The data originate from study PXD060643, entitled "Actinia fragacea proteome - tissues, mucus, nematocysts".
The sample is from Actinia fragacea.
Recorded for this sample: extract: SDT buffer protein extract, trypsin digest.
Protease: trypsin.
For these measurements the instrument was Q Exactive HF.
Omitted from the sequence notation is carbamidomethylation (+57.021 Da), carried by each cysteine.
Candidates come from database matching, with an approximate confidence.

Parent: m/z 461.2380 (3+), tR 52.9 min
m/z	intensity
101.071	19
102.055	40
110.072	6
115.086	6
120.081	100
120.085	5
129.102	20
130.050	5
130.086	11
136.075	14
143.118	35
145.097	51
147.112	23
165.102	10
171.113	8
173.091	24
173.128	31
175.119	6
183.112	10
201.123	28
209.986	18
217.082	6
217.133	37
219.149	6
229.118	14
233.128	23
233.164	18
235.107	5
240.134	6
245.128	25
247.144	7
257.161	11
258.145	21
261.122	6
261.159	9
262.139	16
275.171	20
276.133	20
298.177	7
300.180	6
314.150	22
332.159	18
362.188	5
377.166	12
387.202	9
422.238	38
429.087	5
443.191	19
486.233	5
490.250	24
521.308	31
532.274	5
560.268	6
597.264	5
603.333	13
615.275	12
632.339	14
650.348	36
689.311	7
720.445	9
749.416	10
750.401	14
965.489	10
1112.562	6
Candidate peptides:
#1 TAPFSEVEVFQK: 99%
Modifications: none; Theoretical neutral mass: 1380.6925 Da; Error: -0.3 ppm; Cleavages seen: 9 of 11; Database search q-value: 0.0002; Protein match: Microtubule-associated protein futsch-like (LOC116298974, A0A6P8ICI1); Order taken from the database: T1-A2, S5-E6
Peak assignments: y1 147.112, y2 275.171, y3 422.238, y4 521.308, y4++ 261.159, y5 650.348, y6 749.416, y8 965.489, y9 1112.562, b2 173.091, y1-H2O 129.102, y1-NH3 130.086, y2-H2O 257.161, y2-NH3 258.145, y5-H2O 632.339, b5-H2O 486.233, b6-H2O 615.275, a2 145.097, int(PFS-H2O) 314.150, int(PFS) 332.159, int(PFSEV) 560.268, int(PFSEVE) 689.311, imm. Q 101.071, imm. E 102.055, imm. F 120.081